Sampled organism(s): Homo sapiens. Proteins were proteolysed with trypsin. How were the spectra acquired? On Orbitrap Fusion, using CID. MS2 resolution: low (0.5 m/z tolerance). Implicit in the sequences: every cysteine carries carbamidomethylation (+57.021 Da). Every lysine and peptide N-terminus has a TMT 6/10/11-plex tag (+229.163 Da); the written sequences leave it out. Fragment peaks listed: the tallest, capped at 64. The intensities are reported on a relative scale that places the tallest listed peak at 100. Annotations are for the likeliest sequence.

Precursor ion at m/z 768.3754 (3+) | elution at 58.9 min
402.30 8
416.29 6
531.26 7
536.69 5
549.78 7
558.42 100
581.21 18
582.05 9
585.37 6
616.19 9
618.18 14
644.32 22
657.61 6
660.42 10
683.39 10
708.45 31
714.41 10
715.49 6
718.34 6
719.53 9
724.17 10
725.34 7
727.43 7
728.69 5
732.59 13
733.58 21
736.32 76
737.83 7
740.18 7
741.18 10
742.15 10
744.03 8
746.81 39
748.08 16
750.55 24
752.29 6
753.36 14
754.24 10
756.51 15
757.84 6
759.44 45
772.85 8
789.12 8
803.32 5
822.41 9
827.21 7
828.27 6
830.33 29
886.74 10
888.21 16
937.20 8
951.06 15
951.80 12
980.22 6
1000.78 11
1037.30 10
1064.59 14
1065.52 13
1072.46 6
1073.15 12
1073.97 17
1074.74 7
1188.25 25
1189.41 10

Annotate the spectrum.
y3 +VQR (402.30) | y4 +E (531.26) | y5 +E (660.42) | y6 +E (789.12) | y9++ +GLR (558.42) | y12++ +GQD (708.45) | y13++ +E (772.85) | y14++ +D (830.33) | b1 +W (416.29) | b3 +LD (644.32) | b4 +D (759.44) | b8 (1188.25) | b11++ +GLR (757.84) | b12++ +E (822.41) | b13++ +E (886.74) | b14++ +E (951.80) | b15++ +V (1000.78) | b4-H2O (741.18) | a3 or y10++ (616.19) | b5 or y15++ (888.21) | b8 iso1 (1189.41)

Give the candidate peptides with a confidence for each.
WLDDEGQDGLREEEVQR, 99%

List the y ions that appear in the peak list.
y3, y4, y5, y6, y9, y12, y13 and y14.